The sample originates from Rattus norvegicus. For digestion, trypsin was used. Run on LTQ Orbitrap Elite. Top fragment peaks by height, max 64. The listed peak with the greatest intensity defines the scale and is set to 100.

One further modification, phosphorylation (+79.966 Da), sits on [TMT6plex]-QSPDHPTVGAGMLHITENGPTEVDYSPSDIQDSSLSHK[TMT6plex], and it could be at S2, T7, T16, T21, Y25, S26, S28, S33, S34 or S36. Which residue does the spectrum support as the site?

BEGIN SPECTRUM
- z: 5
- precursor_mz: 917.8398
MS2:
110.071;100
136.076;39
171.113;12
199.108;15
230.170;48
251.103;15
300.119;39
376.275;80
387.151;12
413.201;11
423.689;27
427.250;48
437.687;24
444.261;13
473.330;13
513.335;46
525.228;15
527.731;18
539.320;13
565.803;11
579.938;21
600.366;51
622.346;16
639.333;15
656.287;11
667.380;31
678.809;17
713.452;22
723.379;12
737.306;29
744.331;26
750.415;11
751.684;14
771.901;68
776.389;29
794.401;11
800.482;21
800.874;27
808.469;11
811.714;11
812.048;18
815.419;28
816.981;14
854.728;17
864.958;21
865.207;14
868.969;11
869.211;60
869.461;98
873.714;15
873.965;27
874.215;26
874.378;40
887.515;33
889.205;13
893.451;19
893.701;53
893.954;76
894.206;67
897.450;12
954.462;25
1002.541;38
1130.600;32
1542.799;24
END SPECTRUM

Putting the modification on S2 matches b5^2 at 437.687, b2 at 525.228 and b4 at 737.306; putting it on T7 does not. S2 accounts for b4 at 737.306, b12^2 at 744.331 and b13^2 at 800.874, which T16 cannot do. There is a fit between b4 at 737.306, b12^2 at 744.331 and b13^2 at 800.874 and S2, and none between b4 at 737.306, b12^2 at 744.331 and b13^2 at 800.874 and T21. The site is S2, that is, [TMT6plex]-QS[Phospho]PDHPTVGAGMLHITENGPTEVDYSPSDIQDSSLSHK[TMT6plex].

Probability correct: 99%
Explained peaks:
immonium H: 110.071
y1: 376.275
y12^2: 771.901
y3: 600.366
b2-H3PO4: 427.250
intact tag: 230.170
y2: 513.335
immonium Y: 136.076
int(PSD): 300.119
y7: 1002.541
y6: 887.515
y8: 1130.600
b4: 737.306
b5-H3PO4: 776.389
y13^2: 815.419
b13^2: 800.874
b12^2: 744.331
y15^2: 954.462
y12: 1542.799
b5^2: 437.687
y4: 713.452
y5: 800.482
b14^3: 579.938
b7-H2O^2: 527.731
b11^2: 678.809
y9^2: 622.346
int(PT): 199.108
b2: 525.228
int(YS): 251.103
b4-H3PO4: 639.333
y6^2: 444.261
int(PT-CO): 171.113
int(SPSD): 387.151
y11^2: 723.379
int(PSDIQD): 656.287
y8^2: 565.803
int(PSDI): 413.201